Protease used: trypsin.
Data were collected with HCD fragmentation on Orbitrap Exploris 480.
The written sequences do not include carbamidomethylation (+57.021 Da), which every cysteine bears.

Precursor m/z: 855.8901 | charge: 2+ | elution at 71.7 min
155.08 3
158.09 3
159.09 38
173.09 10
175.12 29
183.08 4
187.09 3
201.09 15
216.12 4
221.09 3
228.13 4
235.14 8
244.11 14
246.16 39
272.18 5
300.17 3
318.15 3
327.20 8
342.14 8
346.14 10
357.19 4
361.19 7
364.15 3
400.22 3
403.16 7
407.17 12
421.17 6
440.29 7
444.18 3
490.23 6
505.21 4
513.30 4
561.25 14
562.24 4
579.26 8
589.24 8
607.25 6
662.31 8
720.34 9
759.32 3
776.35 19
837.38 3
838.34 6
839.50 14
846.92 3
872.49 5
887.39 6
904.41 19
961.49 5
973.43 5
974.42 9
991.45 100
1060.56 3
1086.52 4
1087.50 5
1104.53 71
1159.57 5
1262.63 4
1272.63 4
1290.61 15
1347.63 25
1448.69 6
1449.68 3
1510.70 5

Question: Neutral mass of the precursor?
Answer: Using (m/z − 1.00728) × 2, the mass is 1709.766 Da.

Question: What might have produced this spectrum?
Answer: EAYGWLSQNTAEDAR
Probability correct: 0.99
Alternatives: none

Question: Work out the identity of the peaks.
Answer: {"y(1)": 175.12, "y(2)": 246.16, "y(3)": 361.19, "y(4)": 490.23, "y(6)": 662.31, "y(7)": 776.35, "y(8)": 904.41, "y(9)": 991.45, "y(10)": 1104.53, "y(11)": 1290.61, "y(12)": 1347.63, "y(13)": 1510.70, "b(2)": 201.09, "b(3)": 364.15, "b(4)": 421.17, "b(5)": 607.25, "b(6)": 720.34, "y(1)-NH3": 158.09, "y(8)-NH3": 887.39, "y(9)-H2O": 973.43, "y(9)-NH3": 974.42, "y(10)-H2O": 1086.52, "y(10)-NH3": 1087.50, "b(2)-H2O": 183.08, "b(3)-H2O": 346.14, "b(4)-H2O": 403.16, "b(5)-H2O": 589.24, "a(2)": 173.09, "a(5)": 579.26, "internal-YG": 221.09, "internal-GW": 244.11, "internal-WL-CO": 272.18, "internal-WL": 300.17, "internal-GWL": 357.19, "internal-YGW": 407.17, "immonium W": 159.09}
Apparently also in the isolation window: YVGESDVQISTEIDR, 2+, precursor 855.92. Ions: y(8) 961.49, y(9) 1060.56, y(11) 1262.63, y(13) 1448.69